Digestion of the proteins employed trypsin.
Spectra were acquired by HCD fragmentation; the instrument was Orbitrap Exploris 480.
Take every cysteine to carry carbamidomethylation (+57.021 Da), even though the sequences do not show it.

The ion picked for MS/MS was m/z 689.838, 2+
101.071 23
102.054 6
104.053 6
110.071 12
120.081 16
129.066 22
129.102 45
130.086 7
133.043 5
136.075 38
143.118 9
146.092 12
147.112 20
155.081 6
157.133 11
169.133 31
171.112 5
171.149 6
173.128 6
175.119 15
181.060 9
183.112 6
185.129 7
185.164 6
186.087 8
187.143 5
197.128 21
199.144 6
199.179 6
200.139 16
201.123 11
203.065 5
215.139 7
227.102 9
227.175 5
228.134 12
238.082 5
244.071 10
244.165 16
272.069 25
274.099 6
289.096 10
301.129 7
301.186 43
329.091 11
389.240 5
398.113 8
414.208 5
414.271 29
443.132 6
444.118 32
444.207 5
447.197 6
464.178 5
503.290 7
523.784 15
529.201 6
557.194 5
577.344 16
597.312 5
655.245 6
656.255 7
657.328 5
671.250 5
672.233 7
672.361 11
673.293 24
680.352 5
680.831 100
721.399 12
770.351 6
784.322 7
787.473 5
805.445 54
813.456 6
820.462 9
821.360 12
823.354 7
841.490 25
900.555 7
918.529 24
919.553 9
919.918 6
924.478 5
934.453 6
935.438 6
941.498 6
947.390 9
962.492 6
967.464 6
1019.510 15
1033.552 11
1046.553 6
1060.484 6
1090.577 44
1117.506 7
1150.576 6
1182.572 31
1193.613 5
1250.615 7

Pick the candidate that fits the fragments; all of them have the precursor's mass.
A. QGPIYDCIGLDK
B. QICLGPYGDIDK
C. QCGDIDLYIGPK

QCGDIDLYIGPK, labeled C.

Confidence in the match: 99%
Assigned peaks:
* 101.071 = a1
* 129.102 = y1-H2O
* 130.086 = y1-NH3
* 133.043 = imm C(cam)
* 136.075 = imm Y
* 143.118 = internal IG-CO
* 147.112 = y1
* 155.081 = internal GP
* 171.112 = internal IG
* 244.165 = y2
* 272.069 = b2-NH3
* 289.096 = b2
* 301.186 = y3
* 329.091 = b3-NH3
* 414.271 = y4
* 443.132 = b4-H2O
* 444.118 = b4-NH3
* 671.250 = b6-H2O
* 672.233 = b6-NH3
* 680.831 = p-H2O++
* 784.322 = b7-H2O
* 805.445 = y7
* 918.529 = y8
* 947.390 = b8-H2O
* 1033.552 = y9
* 1060.484 = b9-H2O
* 1090.577 = y10
* 1117.506 = b10-H2O
* 1250.615 = y11